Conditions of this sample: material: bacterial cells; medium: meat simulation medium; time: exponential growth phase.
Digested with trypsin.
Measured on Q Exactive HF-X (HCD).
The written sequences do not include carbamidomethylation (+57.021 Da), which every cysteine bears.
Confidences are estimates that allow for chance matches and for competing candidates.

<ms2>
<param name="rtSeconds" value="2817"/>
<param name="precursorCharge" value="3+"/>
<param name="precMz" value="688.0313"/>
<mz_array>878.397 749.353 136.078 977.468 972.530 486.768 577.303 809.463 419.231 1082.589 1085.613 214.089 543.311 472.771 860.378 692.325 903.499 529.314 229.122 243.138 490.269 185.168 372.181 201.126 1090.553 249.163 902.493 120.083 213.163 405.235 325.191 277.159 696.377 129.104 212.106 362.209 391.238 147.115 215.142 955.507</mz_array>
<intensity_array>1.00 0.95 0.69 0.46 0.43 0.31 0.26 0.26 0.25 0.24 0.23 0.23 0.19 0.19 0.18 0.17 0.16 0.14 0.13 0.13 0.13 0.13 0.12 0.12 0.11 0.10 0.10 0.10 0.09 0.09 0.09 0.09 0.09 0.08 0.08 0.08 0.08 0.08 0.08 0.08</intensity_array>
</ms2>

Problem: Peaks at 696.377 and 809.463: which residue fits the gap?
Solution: The spacing comes out at 113.086. That corresponds to leucine or isoleucine (L/I), residue mass 113.084.

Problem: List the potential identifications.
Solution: NPLKNELYLVEGDSAGGSAK
P(correct): 99%

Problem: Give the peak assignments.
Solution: 878.397 = y10; 749.353 = y9; 136.078 = Y immonium; 977.468 = y11; 972.530 = b8; 486.768 = b8(2+); 577.303 = y7; 809.463 = b7; 419.231 = y5; 1085.613 = b9; 543.311 = b9(2+); 692.325 = y8; 229.122 = int(VE); 243.138 = int(EL); 490.269 = y6; 185.168 = int(LV-CO); 201.126 = y2-NH3; 1090.553 = y12; 249.163 = int(LY-CO); 213.163 = int(LV); 405.235 = b7(2+); 325.191 = b3; 277.159 = int(LY); 696.377 = b6; 129.104 = y1-H2O; 212.106 = b2; 362.209 = y4; 147.115 = y1; 215.142 = int(EL-CO); 955.507 = b8-NH3

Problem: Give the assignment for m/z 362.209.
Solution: The peak at m/z 362.209 is y4: the last 4 residues (GSAK), charge 1+.

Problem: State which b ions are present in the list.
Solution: b2, b3, b6, b7, b8 and b9.

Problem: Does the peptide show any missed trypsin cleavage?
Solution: 1 (after K4).